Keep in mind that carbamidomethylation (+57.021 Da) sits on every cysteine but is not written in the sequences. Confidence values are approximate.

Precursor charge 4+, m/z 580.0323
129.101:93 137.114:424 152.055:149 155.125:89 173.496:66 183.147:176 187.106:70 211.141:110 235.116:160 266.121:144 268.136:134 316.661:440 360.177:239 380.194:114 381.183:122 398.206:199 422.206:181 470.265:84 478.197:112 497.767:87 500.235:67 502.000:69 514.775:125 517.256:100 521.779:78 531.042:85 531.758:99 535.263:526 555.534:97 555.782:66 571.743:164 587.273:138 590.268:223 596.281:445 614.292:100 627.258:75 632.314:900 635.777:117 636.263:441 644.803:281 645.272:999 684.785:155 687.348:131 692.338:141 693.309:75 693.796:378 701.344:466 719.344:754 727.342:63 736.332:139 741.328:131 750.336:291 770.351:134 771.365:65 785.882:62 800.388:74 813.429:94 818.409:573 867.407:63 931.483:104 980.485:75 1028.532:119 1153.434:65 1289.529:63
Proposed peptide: K[+8.0142]SES[+79.9663]PFR[+10.0083]ETEPLVSPHQDK[+8.0142]
Estimated confidence: 75%
Runners-up: K[+8.0142]S[+79.9663]ESPFR[+10.0083]ETEPLVSPHQDK[+8.0142], 20%
From protein: Histone-lysine N-methyltransferase SETD2 (SETD2, Q9BYW2); Position in protein: 741-759; Species: Homo sapiens
Matched peaks (first sequence):
mz,ion
155.13,y1 +K[+8.0142]
398.21,y3 +QD
535.26,y4 +H
268.14,y4²⁺
632.31,y5 +P
316.66,y5²⁺
719.34,y6 +S
360.18,y6²⁺
818.41,y7 +V
931.48,y8 +L
1028.53,y9 +P
514.78,y9²⁺
1289.53,b10
645.27,b10²⁺
693.80,b11²⁺ +P
750.34,b12²⁺ +L
137.11,y1-H2O
380.19,y3-H2O
381.18,y3-NH3
517.26,y4-H2O
701.34,y6-H2O
422.21,b4-H3PO4
531.76,b9-H3PO4²⁺
571.74,b9-H2O²⁺
596.28,b10-H3PO4²⁺
636.26,b10-H2O²⁺
644.80,b11-H3PO4²⁺
684.79,b11-H2O²⁺
741.33,b12-H2O²⁺
555.53,precursor-H3PO4⁴⁺
183.15,int(PL-CO)
187.11,int(VS)
211.14,int(PL)
235.12,int(PH)
266.12,int(HQ)
478.20,int(PHQD)
770.35,int(PFR[+10.0083]ETE)
555.78,precursor-H3PO4⁴⁺ isotope
771.37,int(PFR[+10.0083]ETE) isotope

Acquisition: The sample was taken from Homo sapiens. The peptides were measured on Orbitrap Fusion.